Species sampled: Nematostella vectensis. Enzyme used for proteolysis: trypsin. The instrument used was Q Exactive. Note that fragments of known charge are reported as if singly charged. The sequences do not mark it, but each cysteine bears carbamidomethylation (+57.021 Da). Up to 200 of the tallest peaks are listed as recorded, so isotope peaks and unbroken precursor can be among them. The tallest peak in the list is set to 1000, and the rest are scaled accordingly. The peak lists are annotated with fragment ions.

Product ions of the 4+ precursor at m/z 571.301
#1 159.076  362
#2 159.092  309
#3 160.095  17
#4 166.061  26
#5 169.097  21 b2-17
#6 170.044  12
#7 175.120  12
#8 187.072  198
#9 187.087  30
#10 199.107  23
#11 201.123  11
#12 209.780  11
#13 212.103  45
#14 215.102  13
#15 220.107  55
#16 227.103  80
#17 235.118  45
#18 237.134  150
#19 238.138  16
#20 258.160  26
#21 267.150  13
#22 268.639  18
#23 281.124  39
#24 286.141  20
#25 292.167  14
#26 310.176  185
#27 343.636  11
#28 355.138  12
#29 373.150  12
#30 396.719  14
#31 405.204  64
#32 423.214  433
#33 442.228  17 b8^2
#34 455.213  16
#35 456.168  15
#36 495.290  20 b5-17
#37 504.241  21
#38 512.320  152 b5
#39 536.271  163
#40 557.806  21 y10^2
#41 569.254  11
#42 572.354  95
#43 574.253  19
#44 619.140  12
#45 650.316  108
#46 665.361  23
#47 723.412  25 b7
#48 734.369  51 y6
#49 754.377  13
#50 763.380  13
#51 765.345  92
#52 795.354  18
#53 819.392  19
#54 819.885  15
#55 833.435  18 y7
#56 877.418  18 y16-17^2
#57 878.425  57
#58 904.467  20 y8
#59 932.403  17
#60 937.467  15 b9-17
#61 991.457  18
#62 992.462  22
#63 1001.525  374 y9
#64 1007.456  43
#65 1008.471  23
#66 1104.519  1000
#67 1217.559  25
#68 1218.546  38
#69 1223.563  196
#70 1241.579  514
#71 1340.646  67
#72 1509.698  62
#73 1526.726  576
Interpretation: KGVNLPNCAVDLPAVSEQDKK, highly likely
Mods: only the fixed ones; Intensity explained: 12%; Bonds covered: 8 of 20; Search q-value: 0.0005; Taxon: Nematostella vectensis; Neutral mass: 2281.175 Da; Residues whose order the peaks leave open: K1-L5, P6-N7, A9-D11, S16-K21